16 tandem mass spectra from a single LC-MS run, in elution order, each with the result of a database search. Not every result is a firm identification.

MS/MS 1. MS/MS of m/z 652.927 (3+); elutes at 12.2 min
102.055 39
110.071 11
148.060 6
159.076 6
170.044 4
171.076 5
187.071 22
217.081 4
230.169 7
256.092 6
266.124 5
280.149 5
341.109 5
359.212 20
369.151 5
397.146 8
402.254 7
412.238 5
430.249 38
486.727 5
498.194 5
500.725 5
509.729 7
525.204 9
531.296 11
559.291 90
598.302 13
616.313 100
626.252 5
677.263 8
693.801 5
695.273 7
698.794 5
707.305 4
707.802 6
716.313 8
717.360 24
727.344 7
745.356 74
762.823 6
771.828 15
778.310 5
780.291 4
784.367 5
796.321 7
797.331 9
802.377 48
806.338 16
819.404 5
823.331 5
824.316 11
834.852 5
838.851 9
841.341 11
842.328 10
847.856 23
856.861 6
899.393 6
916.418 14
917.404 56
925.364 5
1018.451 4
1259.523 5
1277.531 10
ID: [TMT6plex]-EAEGEGNTGSDHQS[Phospho]TE, tentative, 55% / [TMT6plex]-EAEGEGNTGSDHQST[Phospho]E, tentative, 40%
Organism: Mus musculus
Peak annotations, assuming the first: imm(E) 102.055; imm(H) 110.071; y1 148.060; TG internal 159.076; EG internal 187.071; whole tag 230.169; HQ internal 266.124; b1 359.212; GSDH internal 397.146; a2 402.254; b2-H2O 412.238; b2 430.249; a3 531.296; b3 559.291; b4-H2O 598.302; b4 616.313; b12-NH3 2+ 698.794; b12 2+ 707.305; b12 2+ isotope 707.802; a5 717.360; b5-H2O 727.344; b5 745.356; b13-NH3 2+ 762.823; b6-H2O 784.367; b6 802.377; y8-H3PO4 842.328; b7-NH3 899.393; b7 916.418; b11-NH3 1259.523

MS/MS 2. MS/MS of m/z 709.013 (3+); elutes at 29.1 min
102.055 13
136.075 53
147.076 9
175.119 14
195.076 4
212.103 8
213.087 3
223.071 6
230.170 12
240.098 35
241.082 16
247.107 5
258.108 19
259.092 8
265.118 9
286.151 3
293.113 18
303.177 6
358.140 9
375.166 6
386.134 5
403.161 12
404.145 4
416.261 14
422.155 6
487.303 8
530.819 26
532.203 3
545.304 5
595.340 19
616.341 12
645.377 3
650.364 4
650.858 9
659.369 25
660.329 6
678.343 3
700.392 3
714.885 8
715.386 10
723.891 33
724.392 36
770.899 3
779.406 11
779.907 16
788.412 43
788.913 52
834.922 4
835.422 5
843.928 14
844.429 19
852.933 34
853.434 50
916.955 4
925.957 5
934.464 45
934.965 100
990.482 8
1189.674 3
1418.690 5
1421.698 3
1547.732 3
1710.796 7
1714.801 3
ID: EQYEEEQESK[TMT6plex]AELQR, confident, 99%
Modifications: a TMT 6/10/11-plex tag on K10
Intensity explained: 78%
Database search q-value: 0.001
Organism: Mus musculus
Peak annotations: a1 102.055; imm(Y) 136.075; y1 175.119; whole tag 230.170; b2-H2O 240.098; b2-NH3 241.082; b2 258.108; EE internal 259.092; YE-CO internal 265.118; y2-NH3 286.151; YE internal 293.113; y2 303.177; b3-H2O 403.161; b3-NH3 404.145; y3 416.261; YEE internal 422.155; y6 2+ 487.303; y7 2+ 530.819; b4-H2O 532.203; y4 545.304; y8 2+ 595.340; y5 616.341; ESK[TMT6plex]A internal 645.377; y9-H2O 2+ 650.364; y9-NH3 2+ 650.858; y9 2+ 659.369; y10-H2O 2+ 714.885; y10-H2O 2+ isotope 715.386; y10 2+ 723.891; y10 2+ isotope 724.392; y11-H2O 2+ 779.406; y11-H2O 2+ isotope 779.907; y11 2+ 788.412; y11 2+ isotope 788.913; y12-H2O 2+ 843.928; y12-H2O 2+ isotope 844.429; y12 2+ 852.933; y12 2+ isotope 853.434; y13-NH3 2+ 925.957; y13 2+ 934.464; y8 1189.674

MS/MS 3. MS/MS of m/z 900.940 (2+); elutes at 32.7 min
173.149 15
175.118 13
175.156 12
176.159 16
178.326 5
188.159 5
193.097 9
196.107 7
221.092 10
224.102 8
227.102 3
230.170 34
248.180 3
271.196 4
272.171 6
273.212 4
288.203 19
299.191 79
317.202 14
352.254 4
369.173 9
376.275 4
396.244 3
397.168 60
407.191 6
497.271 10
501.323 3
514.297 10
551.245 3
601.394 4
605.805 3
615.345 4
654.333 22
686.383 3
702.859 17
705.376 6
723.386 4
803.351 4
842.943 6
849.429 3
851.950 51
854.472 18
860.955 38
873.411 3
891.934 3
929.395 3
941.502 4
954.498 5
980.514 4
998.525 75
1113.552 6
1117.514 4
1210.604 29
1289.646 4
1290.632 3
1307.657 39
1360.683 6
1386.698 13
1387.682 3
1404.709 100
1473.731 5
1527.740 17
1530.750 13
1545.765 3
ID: [TMT6plex]-S[Phospho]PPPDGSPAATPEIR, confident, 99%
Modifications: a TMT 6/10/11-plex tag on the N-terminus and phosphorylation on S1
Intensity explained: 65%
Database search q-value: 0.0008
Organism: Mus musculus
Peak annotations: y1 175.118; PE internal 227.102; whole tag 230.170; y2 288.203; a1 369.173; b2-H3PO4 396.244; b1 397.168; PPPD internal 407.191; y4-NH3 497.271; y4 514.297; PPPDGS internal 551.245; y12 2+ 605.805; y5 615.345; y13 2+ 654.333; y6 686.383; y14 2+ 702.859; b5-H3PO4 705.376; b5 803.351; b7-H3PO4 849.429; prec-H3PO4 2+ 851.950; y8 854.472; prec-H2O 2+ 891.934; b7-H2O 929.395; y9 941.502; y10-H2O 980.514; y10 998.525; y11 1113.552; y12 1210.604; y13-H2O 1289.646; y13-NH3 1290.632; y13 1307.657; y14-H2O 1386.698; y14-NH3 1387.682; y14 1404.709

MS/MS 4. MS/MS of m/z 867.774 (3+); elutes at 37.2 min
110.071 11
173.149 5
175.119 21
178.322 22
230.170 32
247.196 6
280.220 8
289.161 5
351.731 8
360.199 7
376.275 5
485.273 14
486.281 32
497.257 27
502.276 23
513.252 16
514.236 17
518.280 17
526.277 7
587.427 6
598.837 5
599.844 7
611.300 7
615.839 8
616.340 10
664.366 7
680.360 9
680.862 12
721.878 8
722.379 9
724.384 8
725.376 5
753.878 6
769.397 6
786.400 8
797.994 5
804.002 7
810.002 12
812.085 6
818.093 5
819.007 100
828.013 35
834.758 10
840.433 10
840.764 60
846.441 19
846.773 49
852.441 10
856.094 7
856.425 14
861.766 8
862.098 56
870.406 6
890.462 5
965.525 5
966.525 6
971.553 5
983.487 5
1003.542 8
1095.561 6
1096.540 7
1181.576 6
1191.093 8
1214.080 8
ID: [TMT6plex]-K[TMT6plex]MEGDLNEMEIQLNHANR with an M+1 precursor, doubtful, 35% / [TMT6plex]-K[TMT6plex]MEGDLN[Deamidated]EMEIQLNHANR, doubtful, 15% / [TMT6plex]-K[TMT6plex]MEGDLNEMEIQ[Deamidated]LNHANR, doubtful, 10%
Peak annotations, assuming the first: imm(H) 110.071; y1 175.119; whole tag 230.170; y2 289.161; y3 360.199; y4 497.257; b1 587.427; y5 611.300; y6 724.384; y7 852.441; prec-NH3 3+ 861.766; prec-NH3 3+ isotope 862.098; y8 965.525; y8 isotope 966.525

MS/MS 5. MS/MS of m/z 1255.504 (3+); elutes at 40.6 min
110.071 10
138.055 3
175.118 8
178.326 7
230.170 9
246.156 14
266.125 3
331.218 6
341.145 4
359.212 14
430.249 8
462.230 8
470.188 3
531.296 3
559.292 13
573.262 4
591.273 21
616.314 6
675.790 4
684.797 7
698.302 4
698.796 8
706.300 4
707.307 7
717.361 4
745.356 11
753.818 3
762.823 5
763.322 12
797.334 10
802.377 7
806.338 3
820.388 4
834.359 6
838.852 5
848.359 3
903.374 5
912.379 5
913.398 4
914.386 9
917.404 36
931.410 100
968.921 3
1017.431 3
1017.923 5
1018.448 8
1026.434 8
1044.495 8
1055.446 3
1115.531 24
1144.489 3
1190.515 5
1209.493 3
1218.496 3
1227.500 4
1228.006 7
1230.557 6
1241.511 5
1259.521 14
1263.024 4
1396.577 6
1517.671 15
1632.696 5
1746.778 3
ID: [TMT6plex]-EAEGEGN[Deamidated]T[Phospho]GSDHQSTELDGT[Phospho]QDAIPAGDESEAR with an M+1 precursor, fairly confident, 90%
Modifications: a TMT 6/10/11-plex tag on the N-terminus, deamidation on N7, phosphorylation on T8 and phosphorylation on T20
Intensity explained: 74%
Organism: Mus musculus
Peak annotations: imm(H) 110.071; y1 175.118; whole tag 230.170; y2 246.156; HQ internal 266.125; a1 331.218; PAGD internal 341.145; b1 359.212; b2 430.249; y4 462.230; PAGDE internal 470.188; a3 531.296; b3 559.292; y5-H2O 573.262; y5 591.273; b4 616.314; b12-H3PO4 2+ 698.796; y6 706.300; y6 isotope 707.307; a5 717.361; b5 745.356; b13-H3PO4 2+ 762.823; y7 763.322; b6 802.377; b14-H3PO4 2+ 806.338; y8 834.359; y9-H2O 913.398; y9-NH3 914.386; b7 917.404; y9 931.410; y10 1044.495; y11 1115.531; b10-H3PO4 1144.489; b21-H3PO4 2+ 1218.496; y12 1230.557; b11-H3PO4 1259.521; b12-H3PO4 1396.577

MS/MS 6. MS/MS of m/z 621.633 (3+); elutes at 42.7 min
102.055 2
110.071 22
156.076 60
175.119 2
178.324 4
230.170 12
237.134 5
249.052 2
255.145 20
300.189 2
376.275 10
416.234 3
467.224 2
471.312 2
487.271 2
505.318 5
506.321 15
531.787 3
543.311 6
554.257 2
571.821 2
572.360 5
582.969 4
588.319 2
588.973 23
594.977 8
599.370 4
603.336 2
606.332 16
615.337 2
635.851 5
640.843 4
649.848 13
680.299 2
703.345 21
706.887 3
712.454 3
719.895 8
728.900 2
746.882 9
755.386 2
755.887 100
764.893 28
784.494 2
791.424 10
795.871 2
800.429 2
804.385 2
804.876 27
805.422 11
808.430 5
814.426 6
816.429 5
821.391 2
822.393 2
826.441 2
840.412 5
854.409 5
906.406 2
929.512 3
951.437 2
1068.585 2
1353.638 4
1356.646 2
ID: [TMT6plex]-GEATDLLRGS[Phospho]SPDVH, leaning, 80% / [TMT6plex]-GEATDLLRGSS[Phospho]PDVH, doubtful, 20%
Organism: Mus musculus
Peak annotations, assuming the first: imm(E) 102.055; imm(H) 110.071; y1 156.076; whole tag 230.170; y2-H2O 237.134; y2 255.145; b2 416.234; y4 467.224; b3 487.271; y10-H3PO4 2+ 531.787; b8 2+ 543.311; y5 554.257; b9 2+ 571.821; b4 588.319; prec-H3PO4 3+ 588.973; b10-H3PO4 2+ 606.332; b11-H3PO4 2+ 649.848; y7-H3PO4 680.299; b5 703.345; b13-H3PO4 2+ 755.887; b13-H2O 2+ 795.871; b13 2+ 804.876; b14-H3PO4 2+ 805.422; b6 816.429; b14 2+ 854.409; b7 929.512; b8-NH3 1068.585

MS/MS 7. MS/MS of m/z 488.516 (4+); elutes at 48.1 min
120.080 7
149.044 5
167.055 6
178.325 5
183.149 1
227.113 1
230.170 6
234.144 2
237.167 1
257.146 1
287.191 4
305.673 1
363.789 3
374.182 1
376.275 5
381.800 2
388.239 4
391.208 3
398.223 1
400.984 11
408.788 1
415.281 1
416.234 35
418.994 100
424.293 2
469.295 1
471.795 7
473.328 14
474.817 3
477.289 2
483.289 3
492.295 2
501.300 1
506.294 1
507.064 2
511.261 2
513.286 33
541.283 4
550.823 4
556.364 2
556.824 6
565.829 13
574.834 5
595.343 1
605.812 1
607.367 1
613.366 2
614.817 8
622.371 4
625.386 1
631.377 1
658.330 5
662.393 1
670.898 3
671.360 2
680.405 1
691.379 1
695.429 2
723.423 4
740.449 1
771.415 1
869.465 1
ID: [TMT6plex]-GEPPLFSRPST[Phospho]PK[TMT6plex], leaning, 70% / [TMT6plex]-GEPPLFSRPS[Phospho]TPK[TMT6plex], doubtful, 15% / [TMT6plex]-GEPPLFS[Phospho]RPSTPK[TMT6plex], doubtful, 10%
Organism: Mus musculus
Peak annotations, assuming the first: imm(F) 120.080; whole tag 230.170; y2 2+ 237.167; b1 287.191; y1 376.275; a2 388.239; FSR internal 391.208; b2-H2O 398.223; b2 416.234; y2 473.328; y7-H3PO4 2+ 492.295; b3 513.286; y7 2+ 541.283; y3-H3PO4 556.364; y8-H3PO4 2+ 565.829; y8-H2O 2+ 605.812; y8 2+ 614.817; y9-H3PO4 2+ 622.371; y10-H3PO4 2+ 670.898; y9 2+ 671.360; a5 695.429; b5 723.423; y5-H3PO4 740.449

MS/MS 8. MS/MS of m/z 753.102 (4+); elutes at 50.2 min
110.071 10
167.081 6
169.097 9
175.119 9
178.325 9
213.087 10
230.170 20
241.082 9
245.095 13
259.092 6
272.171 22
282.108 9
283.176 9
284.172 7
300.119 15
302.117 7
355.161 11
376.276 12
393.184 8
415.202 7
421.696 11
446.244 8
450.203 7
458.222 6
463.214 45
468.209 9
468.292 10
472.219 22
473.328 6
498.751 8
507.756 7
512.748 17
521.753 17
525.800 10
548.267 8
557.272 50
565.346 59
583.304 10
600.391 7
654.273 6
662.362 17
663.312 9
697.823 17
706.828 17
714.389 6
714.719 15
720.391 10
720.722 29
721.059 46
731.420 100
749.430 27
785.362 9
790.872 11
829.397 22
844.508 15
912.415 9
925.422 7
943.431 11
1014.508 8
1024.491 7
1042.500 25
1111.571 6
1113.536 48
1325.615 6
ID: [TMT6plex]-SEHSN[Deamidated]GTVAPDSPAADGPM[Oxidation]LPS[Phospho]PPVPR, fairly confident, 90%
Modifications: a TMT 6/10/11-plex tag on the N-terminus, deamidation on N5, oxidation on M19 and phosphorylation on S22
Intensity explained: 74%
Organism: Mus musculus
Peak annotations: imm(H) 110.071; AP internal 169.097; y1 175.119; PD internal 213.087; whole tag 230.170; PM[Oxidation] internal 245.095; y2 272.171; PDS-H2O internal 282.108; y5 2+ 283.176; PDS internal 300.119; GPM[Oxidation] internal 302.117; PAAD internal 355.161; b5 2+ 393.184; y7 2+ 415.202; b6 2+ 421.696; b2 446.244; b7-H2O 2+ 463.214; PDSPA internal 468.209; y4 468.292; b7 2+ 472.219; b8-H2O 2+ 512.748; b8 2+ 521.753; b9-H2O 2+ 548.267; b9 2+ 557.272; y5 565.346; b3 583.304; b11 2+ 663.312; b12-H2O 2+ 697.823; b12 2+ 706.828; y7-H3PO4 731.420; b5 785.362; b14 2+ 790.872; y7 829.397; y8-H3PO4 844.508; b17 2+ 912.415; b7-H2O 925.422; b7 943.431; a8 1014.508; b8-H2O 1024.491; b8 1042.500; b9 1113.536; b11 1325.615

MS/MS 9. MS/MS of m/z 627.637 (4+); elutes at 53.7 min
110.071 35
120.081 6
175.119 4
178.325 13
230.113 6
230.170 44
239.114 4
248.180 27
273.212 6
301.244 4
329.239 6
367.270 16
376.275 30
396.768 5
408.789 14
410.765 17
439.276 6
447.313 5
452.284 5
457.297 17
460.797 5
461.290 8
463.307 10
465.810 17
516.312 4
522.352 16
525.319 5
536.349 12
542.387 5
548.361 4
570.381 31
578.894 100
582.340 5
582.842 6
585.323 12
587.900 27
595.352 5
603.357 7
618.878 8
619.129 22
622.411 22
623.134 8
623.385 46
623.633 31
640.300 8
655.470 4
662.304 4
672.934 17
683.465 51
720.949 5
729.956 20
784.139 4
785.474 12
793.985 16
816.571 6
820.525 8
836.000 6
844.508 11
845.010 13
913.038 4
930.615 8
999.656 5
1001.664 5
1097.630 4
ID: [TMT6plex]-VQLLHTQNTSLINT[Dehydrated]K[TMT6plex]K[TMT6plex], fairly confident, 90%
Modifications: a TMT 6/10/11-plex tag on the N-terminus, dehydration on T14, a TMT 6/10/11-plex tag on K15 and a TMT 6/10/11-plex tag on K16
Intensity explained: 76%
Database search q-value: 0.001
Peak annotations: imm(H) 110.071; TQ internal 230.113; whole tag 230.170; HT internal 239.114; a1 301.244; b1 329.239; y2 2+ 367.270; y1 376.275; y3 2+ 408.789; b5 2+ 410.765; b6-H2O 2+ 452.284; b2 457.297; b6 2+ 461.290; y4 2+ 465.810; b7-H2O 2+ 516.312; y5 2+ 522.352; b7 2+ 525.319; a3 542.387; b3 570.381; y6 2+ 578.894; b8 2+ 582.340; b8 2+ isotope 582.842; y7 2+ 622.411; prec-H2O 4+ 623.134; prec-NH3 4+ 623.385; prec-NH3 4+ isotope 623.633; a4 655.470; y8 2+ 672.934; b4 683.465; y9-H2O 2+ 720.949; y9 2+ 729.956; y10-NH3 2+ 785.474; y10 2+ 793.985; y3 816.571; b5 820.525; y11-NH3 2+ 836.000; y11 2+ 844.508; y11 2+ isotope 845.010; y12 2+ 913.038; y4 930.615

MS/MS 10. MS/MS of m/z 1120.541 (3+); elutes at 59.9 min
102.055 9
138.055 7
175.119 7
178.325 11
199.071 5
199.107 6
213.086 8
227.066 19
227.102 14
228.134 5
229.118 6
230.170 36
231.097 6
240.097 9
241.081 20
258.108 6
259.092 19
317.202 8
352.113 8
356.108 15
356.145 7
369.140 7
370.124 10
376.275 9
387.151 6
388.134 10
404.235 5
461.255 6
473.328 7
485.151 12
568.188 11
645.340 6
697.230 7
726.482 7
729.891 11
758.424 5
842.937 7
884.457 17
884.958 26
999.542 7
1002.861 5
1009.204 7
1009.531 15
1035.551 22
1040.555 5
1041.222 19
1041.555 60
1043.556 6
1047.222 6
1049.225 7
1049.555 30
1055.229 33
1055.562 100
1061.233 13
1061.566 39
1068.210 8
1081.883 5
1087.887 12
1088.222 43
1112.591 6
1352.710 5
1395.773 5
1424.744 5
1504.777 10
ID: [TMT6plex]-SSGPSLAGTVESRPQT[Phospho]PLSEASGRLS[Phospho]ALGR with an M+2 precursor, doubtful, 15% / [TMT6plex]-SSGPSLAGTVESRPQT[Phospho]PLSEAS[Phospho]GRLSALGR with an M+2 precursor, doubtful, 15% / [TMT6plex]-SSGPSLAGTVESRPQT[Phospho]PLS[Phospho]EASGRLSALGR with an M+2 precursor, doubtful, 10% / [TMT6plex]-SSGPSLAGTVESRPQ[Deamidated]TPLSEAS[Phospho]GRLS[Phospho]ALGR with an M+1 precursor, doubtful, 5%
Peak annotations, assuming the first: imm(E) 102.055; y1 175.119; whole tag 230.170; b1 317.202; b2 404.235; b3 461.255; b5 645.340; b13 2+ 729.891; b6 758.424; y14-H3PO4 1395.773

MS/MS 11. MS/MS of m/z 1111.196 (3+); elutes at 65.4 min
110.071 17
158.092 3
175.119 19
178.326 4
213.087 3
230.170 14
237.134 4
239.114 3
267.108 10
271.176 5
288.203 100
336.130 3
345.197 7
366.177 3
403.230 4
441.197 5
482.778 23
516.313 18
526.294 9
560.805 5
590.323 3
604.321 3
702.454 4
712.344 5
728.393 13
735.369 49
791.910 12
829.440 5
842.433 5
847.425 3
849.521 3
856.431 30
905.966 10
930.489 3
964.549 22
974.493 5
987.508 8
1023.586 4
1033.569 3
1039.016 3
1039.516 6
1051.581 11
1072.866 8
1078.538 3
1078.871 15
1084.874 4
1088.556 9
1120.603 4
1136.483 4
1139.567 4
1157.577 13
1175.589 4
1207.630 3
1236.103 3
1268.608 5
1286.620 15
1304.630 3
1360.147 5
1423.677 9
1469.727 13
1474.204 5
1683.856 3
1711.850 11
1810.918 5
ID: [TMT6plex]-DK[TMT6plex]FDSC[Methylthio]SFDLEVHESTGTTPN[Deamidated]IDIR, confident, 98%
Modifications: a TMT 6/10/11-plex tag on the N-terminus, a TMT 6/10/11-plex tag on K2, methylthio (MMTS) blocking on C6 and deamidation on N21
Intensity explained: 62%
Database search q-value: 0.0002
Organism: Mus musculus
Peak annotations: imm(H) 110.071; y1-NH3 158.092; y1 175.119; PN[Deamidated] internal 213.087; whole tag 230.170; VH internal 237.134; HE-CO internal 239.114; HE internal 267.108; y2-NH3 271.176; y2 288.203; b1 345.197; EVH internal 366.177; y3 403.230; PN[Deamidated]ID internal 441.197; b4 2+ 482.778; y4 516.313; b5 2+ 526.294; b2 702.454; y13-H2O 2+ 712.344; y6 728.393; y7 829.440; b3 849.521; y8 930.489; b4 964.549; y9 987.508; a5 1023.586; b5-H2O 1033.569; b5 1051.581; y10 1088.556; y11-H2O 1157.577; y11 1175.589; y12-H2O 1286.620; y12 1304.630; y13-H2O 1423.677

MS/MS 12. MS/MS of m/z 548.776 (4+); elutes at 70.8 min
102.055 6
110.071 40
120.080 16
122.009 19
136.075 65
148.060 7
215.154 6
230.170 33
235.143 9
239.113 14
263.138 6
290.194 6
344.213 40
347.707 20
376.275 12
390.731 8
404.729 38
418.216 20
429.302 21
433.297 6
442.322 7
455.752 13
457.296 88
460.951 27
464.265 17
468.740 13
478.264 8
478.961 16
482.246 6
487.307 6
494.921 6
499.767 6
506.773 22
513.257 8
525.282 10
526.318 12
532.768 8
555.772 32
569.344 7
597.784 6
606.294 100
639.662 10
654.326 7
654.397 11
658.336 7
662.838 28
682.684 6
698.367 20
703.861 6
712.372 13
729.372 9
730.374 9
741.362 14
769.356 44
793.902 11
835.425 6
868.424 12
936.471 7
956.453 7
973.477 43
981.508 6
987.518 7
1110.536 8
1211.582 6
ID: unidentified

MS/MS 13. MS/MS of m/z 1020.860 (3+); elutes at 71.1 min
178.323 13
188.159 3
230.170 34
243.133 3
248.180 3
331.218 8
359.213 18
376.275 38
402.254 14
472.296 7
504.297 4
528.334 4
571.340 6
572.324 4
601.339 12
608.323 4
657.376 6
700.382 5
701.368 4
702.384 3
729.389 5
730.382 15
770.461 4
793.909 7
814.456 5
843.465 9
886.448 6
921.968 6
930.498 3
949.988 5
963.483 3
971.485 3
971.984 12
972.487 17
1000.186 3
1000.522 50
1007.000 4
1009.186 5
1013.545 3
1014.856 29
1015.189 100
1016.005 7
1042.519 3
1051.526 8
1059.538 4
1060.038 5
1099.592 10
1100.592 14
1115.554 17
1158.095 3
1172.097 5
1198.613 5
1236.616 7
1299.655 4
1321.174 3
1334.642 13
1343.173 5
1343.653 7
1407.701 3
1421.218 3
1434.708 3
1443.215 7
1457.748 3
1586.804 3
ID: [TMT6plex]-ELEEISERLEEAGGATSAQVE[Dehydrated]MNK[TMT6plex], leaning, 65% / [TMT6plex]-ELEEISERLEEAGGATS[Dehydrated]AQVEMNK[TMT6plex], doubtful, 15%
Peak annotations, assuming the first: whole tag 230.170; LE internal 243.133; a1 331.218; b1 359.213; y1 376.275; b2 472.296; b3 601.339; b8 2+ 608.323; a4 702.384; b10 2+ 729.389; b4 730.382; b11 2+ 793.909; b5 843.465; b14 2+ 886.448; b15 2+ 921.968; b6 930.498; b16-H2O 2+ 963.483; b16 2+ 972.487; b17-H2O 2+ 1007.000; prec-H2O 3+ 1014.856; prec-NH3 3+ 1015.189; b17 2+ 1016.005; b18-H2O 2+ 1042.519; b18 2+ 1051.526; b7 1059.538; b19 2+ 1115.554; b8-NH3 1198.613; b23-NH3 2+ 1334.642; b11 1586.804

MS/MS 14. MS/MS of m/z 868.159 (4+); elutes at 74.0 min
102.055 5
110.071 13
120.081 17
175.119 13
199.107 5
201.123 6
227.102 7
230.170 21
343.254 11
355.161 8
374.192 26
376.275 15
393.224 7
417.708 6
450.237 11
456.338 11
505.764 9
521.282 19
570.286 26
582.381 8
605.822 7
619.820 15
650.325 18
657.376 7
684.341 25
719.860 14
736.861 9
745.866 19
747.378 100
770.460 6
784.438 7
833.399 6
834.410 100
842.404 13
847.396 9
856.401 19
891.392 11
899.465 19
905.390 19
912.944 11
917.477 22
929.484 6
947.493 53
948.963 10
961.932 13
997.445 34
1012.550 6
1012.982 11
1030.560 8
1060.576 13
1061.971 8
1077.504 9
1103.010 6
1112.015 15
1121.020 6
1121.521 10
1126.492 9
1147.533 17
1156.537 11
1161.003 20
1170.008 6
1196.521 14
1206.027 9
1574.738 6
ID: [TMT6plex]-LLGSSDDLS[Phospho]SDSEGHIAEESALLSPQ[Deamidated]QAFR, fairly confident, 85%
Modifications: a TMT 6/10/11-plex tag on the N-terminus, phosphorylation on S9 and deamidation on Q26
Intensity explained: 74%
Organism: Mus musculus
Peak annotations: imm(E) 102.055; imm(H) 110.071; imm(F) 120.081; y1 175.119; PQ[Deamidated]-CO internal 199.107; LS internal 201.123; PQ[Deamidated] internal 227.102; whole tag 230.170; b1 343.254; PQ[Deamidated]Q internal 355.161; y6 2+ 374.192; y3 393.224; y7 2+ 417.708; b2 456.338; y4 521.282; b4-H2O 582.381; y5 650.325; y6 747.378; b6-H2O 784.438; y7 834.410; b15-H3PO4 2+ 856.401; y16 2+ 899.465; b15 2+ 905.390; b16-H3PO4 2+ 912.944; b7 917.477; y8-H2O 929.484; y8 947.493; b16 2+ 961.932; b17 2+ 997.445; b8-H2O 1012.550; b18-H3PO4 2+ 1012.982; b8 1030.560; y9 1060.576; b18 2+ 1061.971; b19-H3PO4 2+ 1077.504; b20-H3PO4 2+ 1121.020; b20-H3PO4 2+ isotope 1121.521; b19 2+ 1126.492; b21-H3PO4 2+ 1156.537; b20-H2O 2+ 1161.003; b20 2+ 1170.008; b21-H2O 2+ 1196.521

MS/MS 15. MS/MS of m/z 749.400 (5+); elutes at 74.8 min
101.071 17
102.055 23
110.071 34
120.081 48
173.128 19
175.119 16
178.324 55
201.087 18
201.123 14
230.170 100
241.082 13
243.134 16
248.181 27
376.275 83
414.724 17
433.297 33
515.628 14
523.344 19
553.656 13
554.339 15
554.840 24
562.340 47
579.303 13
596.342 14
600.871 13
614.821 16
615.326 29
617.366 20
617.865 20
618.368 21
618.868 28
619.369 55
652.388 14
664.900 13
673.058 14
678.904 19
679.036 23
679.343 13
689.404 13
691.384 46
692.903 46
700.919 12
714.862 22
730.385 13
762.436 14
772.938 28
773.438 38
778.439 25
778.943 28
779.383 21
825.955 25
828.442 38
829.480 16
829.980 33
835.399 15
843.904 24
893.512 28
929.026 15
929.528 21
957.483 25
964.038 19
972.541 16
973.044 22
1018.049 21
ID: [TMT6plex]-KQIDQEK[TMT6plex]SELQASLEEAEASLEHEEGK[TMT6plex], leaning, 70% / K[TMT6plex]QIDQEK[TMT6plex]SELQASLEEAEASLEHEEGK[TMT6plex], doubtful, 30%
Organism: Mus musculus
Peak annotations, assuming the first: imm(Q) 101.071; imm(E) 102.055; imm(H) 110.071; whole tag 230.170; y1 376.275; y5 2+ 414.724; y2 433.297; b9 3+ 515.628; y3 562.340; y8 2+ 579.303; y9 2+ 614.821; b7 2+ 664.900; y10 2+ 679.343; y4 691.384; y11 2+ 714.862; b9 2+ 772.938; b9 2+ isotope 773.438; y12 2+ 779.383; y5 828.442; b10 2+ 829.480; y13-NH3 2+ 835.399; y13 2+ 843.904; b11 2+ 893.512; b12 2+ 929.026; b12 2+ isotope 929.528; y6 957.483; b13-NH3 2+ 964.038; b13 2+ 972.541; b13 2+ isotope 973.044

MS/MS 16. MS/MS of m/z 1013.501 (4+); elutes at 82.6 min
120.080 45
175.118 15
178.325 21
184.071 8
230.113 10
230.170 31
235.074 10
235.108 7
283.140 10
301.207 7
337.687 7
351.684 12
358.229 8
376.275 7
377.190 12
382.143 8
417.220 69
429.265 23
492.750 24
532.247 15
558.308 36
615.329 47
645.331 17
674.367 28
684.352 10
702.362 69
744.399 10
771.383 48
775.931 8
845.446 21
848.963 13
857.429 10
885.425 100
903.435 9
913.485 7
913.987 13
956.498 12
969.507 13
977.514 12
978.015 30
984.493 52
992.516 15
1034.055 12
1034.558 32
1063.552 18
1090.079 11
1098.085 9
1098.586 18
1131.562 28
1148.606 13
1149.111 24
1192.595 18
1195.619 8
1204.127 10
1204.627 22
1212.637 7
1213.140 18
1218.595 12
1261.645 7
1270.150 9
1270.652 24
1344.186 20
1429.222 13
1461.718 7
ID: [TMT6plex]-AGAEGSS[Dehydrated]NVFSM[Oxidation]FDQTQIQEFK[TMT6plex]EAFTVIDQNR, fairly confident, 85%
Modifications: a TMT 6/10/11-plex tag on the N-terminus, dehydration on S7, oxidation on M12 and a TMT 6/10/11-plex tag on K22
Intensity explained: 82%
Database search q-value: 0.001
Organism: Mus musculus
Peak annotations: imm(F) 120.080; y1 175.118; S[Dehydrated]N internal 184.071; QT internal 230.113; whole tag 230.170; SM[Oxidation] internal 235.074; FS internal 235.108; S[Dehydrated]NV internal 283.140; b1 301.207; b2 358.229; FSM[Oxidation] internal 382.143; y3 417.220; b3 429.265; y4 532.247; b4 558.308; b5 615.329; y5 645.331; a6 674.367; b6-H2O 684.352; b6 702.362; y6 744.399; b7 771.383; y7 845.446; y12 2+ 848.963; a8 857.429; b8 885.425; y13 2+ 913.485; y13 2+ isotope 913.987; a9 956.498; y14 2+ 977.514; b9 984.493; y8 992.516; y15 2+ 1034.055; y9 1063.552; y16 2+ 1098.085; y16 2+ isotope 1098.586; b10 1131.562; y17 2+ 1148.606; y17 2+ isotope 1149.111; y10 1192.595; y18-NH3 2+ 1204.127; y18-NH3 2+ isotope 1204.627; y18 2+ 1212.637; y18 2+ isotope 1213.140; b11 1218.595; y19-NH3 2+ 1261.645; y19 2+ 1270.150; y19 2+ isotope 1270.652

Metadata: The sample is from Mus musculus. Recorded for this sample: strain: C57BL/6J; material: quadriceps muscle; extract: TiO2 phosphopeptide enrichment (acetyl-lysine flow-through); sex: female; mixed groups: young, aged, aged + Corylin, pooled reference. Protease used: trypsin. MS used: Orbitrap Fusion Lumos.